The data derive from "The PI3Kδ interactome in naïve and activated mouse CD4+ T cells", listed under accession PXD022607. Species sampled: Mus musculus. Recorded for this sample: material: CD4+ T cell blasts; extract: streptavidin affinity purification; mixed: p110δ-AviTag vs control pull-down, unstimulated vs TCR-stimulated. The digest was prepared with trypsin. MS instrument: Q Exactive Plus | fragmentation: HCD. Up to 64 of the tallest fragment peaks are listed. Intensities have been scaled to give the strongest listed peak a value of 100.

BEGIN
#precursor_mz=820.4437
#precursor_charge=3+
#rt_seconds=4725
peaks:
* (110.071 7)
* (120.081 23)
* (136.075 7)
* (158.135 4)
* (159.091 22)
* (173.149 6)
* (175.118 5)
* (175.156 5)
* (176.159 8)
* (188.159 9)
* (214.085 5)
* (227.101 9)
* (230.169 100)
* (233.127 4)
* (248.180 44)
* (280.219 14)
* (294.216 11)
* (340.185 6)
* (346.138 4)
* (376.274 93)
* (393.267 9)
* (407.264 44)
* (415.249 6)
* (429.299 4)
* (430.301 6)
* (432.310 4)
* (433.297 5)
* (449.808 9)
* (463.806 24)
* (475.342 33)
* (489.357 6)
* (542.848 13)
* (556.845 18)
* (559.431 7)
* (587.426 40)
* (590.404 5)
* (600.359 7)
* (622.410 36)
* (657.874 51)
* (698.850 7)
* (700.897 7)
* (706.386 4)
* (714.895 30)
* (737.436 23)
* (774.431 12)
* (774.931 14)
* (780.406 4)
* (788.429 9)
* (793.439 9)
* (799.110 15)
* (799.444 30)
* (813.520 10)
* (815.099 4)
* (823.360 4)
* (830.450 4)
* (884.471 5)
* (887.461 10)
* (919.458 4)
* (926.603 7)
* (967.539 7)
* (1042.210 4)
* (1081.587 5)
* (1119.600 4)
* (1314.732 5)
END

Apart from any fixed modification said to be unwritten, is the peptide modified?
Yes. To report: a TMT 6/10/11-plex tag on the N-terminus, a TMT 6/10/11-plex tag on K1, oxidation on M10 and a TMT 6/10/11-plex tag on K14.

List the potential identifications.
1. [+229.1629]-K[+229.1629]PELWSDNFM[+15.9949]DFVK[+229.1629], 99%

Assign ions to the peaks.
{"376.274": "y1", "475.342": "y2", "622.410": "y3", "737.436": "y4", "884.471": "y5", "587.426": "b1", "294.216": "b1^2", "813.520": "b3", "407.264": "b3^2", "926.603": "b4", "463.806": "b4^2", "556.845": "b5^2", "600.359": "b6^2", "1314.732": "b7", "657.874": "b7^2", "714.895": "b8^2", "788.429": "b9^2", "919.458": "b11^2", "967.539": "y6-64", "1081.587": "y7-64", "706.386": "b8-17^2", "559.431": "a1", "799.110": "p-64^3", "227.101": "int PE", "340.185": "int PEL", "120.081": "immonium F", "159.091": "immonium W", "230.169": "whole tag", "799.444": "p-64^3 13C"}